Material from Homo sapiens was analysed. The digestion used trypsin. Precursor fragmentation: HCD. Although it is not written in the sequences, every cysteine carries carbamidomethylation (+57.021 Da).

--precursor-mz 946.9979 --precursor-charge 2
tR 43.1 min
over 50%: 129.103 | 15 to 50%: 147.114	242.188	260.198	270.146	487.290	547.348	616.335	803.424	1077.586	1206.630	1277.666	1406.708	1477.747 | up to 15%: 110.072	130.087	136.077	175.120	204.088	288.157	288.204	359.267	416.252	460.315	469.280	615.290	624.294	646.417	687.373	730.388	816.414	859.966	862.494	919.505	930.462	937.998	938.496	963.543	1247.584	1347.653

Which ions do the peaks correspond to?
147.114 y1; 260.198 y2; 359.267 y3; 460.315 y4; 547.348 y5; 646.417 y6; 862.494 y8; 963.543 y9; 1077.586 y10; 1206.630 y11; 1277.666 y12; 1406.708 y13; 1477.747 y14; 803.424 y15²⁺; 859.966 y16²⁺; 288.157 b3; 416.252 b4; 487.290 b5; 616.335 b6; 687.373 b7; 816.414 b8; 930.462 b9; 1247.584 b12; 624.294 b12²⁺; 129.103 y1-H2O; 130.087 y1-NH3; 242.188 y2-H2O; 270.146 b3-H2O; 469.280 b5-H2O; 615.290 b12-H2O²⁺; 937.998 p-H2O²⁺; 938.496 p-H2O²⁺+i

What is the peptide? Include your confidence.
SSLKAEAENTSEVSTVLK (confidence 99%)